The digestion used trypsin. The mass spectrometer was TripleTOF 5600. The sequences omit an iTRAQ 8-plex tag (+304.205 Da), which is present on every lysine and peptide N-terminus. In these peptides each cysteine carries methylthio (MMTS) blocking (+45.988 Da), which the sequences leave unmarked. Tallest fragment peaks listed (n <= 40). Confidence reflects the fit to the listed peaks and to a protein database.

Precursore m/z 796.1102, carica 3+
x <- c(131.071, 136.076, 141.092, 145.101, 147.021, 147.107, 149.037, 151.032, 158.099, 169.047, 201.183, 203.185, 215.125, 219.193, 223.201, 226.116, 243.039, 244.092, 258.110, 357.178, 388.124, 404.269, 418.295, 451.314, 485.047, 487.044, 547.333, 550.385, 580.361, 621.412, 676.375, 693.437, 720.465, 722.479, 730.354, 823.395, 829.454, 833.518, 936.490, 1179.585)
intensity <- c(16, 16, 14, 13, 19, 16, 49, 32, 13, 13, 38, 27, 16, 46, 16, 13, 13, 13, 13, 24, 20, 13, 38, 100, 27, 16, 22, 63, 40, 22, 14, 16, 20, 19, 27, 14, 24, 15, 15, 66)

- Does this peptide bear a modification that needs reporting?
  Yes. On the peptide: oxidation on M4.

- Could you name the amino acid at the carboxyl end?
  The residue is lysine (K).

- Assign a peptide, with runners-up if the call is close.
  LEEM[Oxidation]INELAVAMTAVK, probability 99%

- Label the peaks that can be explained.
  b1 = 418.295, y1 = 451.314, b2 = 547.333, y2 = 550.385, y3 = 621.412, b3 = 676.375, y4 = 722.479, b4 = 823.395, b5 = 936.490, b7 = 1179.585

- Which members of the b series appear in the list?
  b1, b2, b3, b4, b5 and b7.

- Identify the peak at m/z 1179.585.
  That peak, m/z 1179.585, is b7: the first 7 residues (LEEMINE), charge 1+.

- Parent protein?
  Transmembrane emp24 domain-containing protein 2 (TMED2, Q15363), residues 130 to 145.